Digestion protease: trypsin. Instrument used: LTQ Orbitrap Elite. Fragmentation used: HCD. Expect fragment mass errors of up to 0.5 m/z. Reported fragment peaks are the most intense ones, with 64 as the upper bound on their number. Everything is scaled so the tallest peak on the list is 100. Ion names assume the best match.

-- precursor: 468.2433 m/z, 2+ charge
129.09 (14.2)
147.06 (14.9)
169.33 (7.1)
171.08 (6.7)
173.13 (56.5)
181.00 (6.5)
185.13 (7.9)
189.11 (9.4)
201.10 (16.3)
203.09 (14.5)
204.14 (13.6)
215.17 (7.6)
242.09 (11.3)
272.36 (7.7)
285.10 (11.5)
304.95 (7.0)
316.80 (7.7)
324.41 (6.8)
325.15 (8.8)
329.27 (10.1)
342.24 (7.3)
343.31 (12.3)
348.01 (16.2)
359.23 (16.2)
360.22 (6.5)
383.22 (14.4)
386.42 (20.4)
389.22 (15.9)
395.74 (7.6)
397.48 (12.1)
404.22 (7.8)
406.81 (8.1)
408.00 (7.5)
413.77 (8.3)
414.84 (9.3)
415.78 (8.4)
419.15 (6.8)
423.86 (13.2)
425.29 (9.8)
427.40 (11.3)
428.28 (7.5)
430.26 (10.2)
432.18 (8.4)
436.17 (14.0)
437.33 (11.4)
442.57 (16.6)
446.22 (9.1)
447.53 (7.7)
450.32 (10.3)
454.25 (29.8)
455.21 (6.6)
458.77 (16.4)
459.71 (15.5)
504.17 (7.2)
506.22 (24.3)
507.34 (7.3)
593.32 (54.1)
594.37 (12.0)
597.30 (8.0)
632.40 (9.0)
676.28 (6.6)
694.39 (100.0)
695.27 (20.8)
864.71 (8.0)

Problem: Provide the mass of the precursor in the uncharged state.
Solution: 934.472 Da [(m/z − 1.00728) × 2].

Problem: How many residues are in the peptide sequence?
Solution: Its length is 11 residues.

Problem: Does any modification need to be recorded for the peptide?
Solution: Negative.

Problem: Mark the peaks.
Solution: {"129.09": "b2", "147.06": "y1", "204.14": "y2", "242.09": "b3", "325.15": "b4-H2O", "343.31": "b4", "404.22": "y9^2", "430.26": "b5", "432.18": "y5-NH3", "506.22": "y6", "507.34": "y6 13C", "593.32": "y7", "594.37": "y7 13C", "676.28": "y8-H2O", "694.39": "y8", "695.27": "y8 13C"}

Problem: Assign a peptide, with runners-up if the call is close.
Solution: AGITSGTGSGK 99%

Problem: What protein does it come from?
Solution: S-layer domain protein (Ccel_1376, B8I1D2, Ruminiclostridium cellulolyticum), residues 116 to 126.

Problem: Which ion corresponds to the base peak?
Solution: m/z: 694.39 | Ion: y8 | Description: the last 8 residues (TSGTGSGK), charge 1+

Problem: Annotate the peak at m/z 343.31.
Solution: m/z 343.31 is assigned as b4, that is, the first 4 residues (AGIT), charge 1+.